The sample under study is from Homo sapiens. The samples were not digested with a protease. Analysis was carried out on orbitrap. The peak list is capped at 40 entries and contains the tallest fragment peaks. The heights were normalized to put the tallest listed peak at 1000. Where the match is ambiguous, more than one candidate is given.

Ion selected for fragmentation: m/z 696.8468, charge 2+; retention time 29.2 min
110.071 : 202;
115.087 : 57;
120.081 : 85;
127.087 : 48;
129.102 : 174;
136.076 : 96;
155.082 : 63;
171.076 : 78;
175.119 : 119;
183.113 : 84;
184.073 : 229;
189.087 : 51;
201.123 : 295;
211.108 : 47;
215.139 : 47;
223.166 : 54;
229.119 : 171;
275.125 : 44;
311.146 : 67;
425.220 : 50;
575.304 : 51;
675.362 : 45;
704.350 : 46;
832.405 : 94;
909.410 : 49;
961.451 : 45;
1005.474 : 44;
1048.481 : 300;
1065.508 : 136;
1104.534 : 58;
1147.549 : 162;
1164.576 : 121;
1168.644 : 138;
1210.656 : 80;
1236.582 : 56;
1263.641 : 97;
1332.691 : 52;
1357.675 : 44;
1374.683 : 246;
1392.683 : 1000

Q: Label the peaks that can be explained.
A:
175.119,y1
425.220,y6(2+)
1065.508,y8
1164.576,y9
1263.641,y10
229.119,b2
1104.534,b9
575.304,y4-17
704.350,y5-17
832.405,y6-17
961.451,y7-17
1048.481,y8-17
1147.549,y9-17
211.108,b2-18
201.123,a2
1392.683,prec
120.081,Imm-F

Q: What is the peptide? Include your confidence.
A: EVVSEQEFRNR
Chance of being right: 99%
Competing matches: none in contention

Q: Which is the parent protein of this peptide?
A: Histone-lysine N-methyltransferase ASH1L (ASH1L, Q9NR48), residues 2177 to 2187.

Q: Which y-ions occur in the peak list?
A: y1, y6, y8, y9 and y10.